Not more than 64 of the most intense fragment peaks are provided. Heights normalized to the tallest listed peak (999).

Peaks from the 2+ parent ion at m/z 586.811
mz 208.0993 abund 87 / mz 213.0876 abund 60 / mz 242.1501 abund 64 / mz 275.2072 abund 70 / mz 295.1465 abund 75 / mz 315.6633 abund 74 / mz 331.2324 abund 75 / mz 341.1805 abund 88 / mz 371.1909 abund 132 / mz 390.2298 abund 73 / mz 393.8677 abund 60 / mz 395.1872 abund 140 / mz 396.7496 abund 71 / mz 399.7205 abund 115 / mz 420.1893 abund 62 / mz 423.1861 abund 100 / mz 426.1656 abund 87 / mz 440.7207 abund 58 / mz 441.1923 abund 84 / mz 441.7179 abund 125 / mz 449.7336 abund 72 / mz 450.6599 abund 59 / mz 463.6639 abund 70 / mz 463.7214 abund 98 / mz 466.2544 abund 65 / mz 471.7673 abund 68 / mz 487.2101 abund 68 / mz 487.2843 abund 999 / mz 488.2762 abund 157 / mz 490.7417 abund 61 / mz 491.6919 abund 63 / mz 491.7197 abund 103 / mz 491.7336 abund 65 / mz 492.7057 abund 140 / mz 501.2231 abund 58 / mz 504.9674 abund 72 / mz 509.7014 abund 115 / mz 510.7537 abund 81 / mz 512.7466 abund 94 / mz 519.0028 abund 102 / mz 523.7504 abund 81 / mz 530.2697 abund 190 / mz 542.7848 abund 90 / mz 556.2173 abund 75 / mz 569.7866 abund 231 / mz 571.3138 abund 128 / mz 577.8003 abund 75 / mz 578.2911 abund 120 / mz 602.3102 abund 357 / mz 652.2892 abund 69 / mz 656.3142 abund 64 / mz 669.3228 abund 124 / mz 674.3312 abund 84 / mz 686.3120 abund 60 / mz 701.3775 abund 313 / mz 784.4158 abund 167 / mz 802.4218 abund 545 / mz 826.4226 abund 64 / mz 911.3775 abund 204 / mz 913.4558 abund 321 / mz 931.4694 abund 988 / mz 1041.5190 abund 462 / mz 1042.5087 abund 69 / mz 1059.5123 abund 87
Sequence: LQETVDPDKK, 99%
Modified residues: none
Intensity explained: 57%
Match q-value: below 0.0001
Protein: Cysteine--tRNA ligase, cytoplasmic (CARS1, A0AAF6DLF4)
Precursor neutral mass: 1171.607 Da
Residues the ladder does not order: none
Ions assigned: 275.2072: y2+; 390.2298: y3+; 487.2843: y4+; 602.3102: y5+; 701.3775: y6+; 802.4218: y7+; 931.4694: y8+; 1059.5123: y9+; 530.2697: y9++; 242.1501: b2+; 371.1909: b3+; 571.3138: b5+; 784.4158: y7-H2O+; 913.4558: y8-H2O+; 1041.5190: y9-H2O+; 1042.5087: y9-NH3+; 577.8003: parent-H2O++; 578.2911: parent-NH3++; 213.0876: DP internal; 341.1805: PDK internal

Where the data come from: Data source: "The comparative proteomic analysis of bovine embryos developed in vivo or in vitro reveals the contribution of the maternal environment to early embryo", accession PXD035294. The sample derives from Bos taurus. Sample conditions: material: pool of 4 embryos; time: 8-12 cell stage. Peptides were produced with trypsin as the protease. Instrument = timsTOF.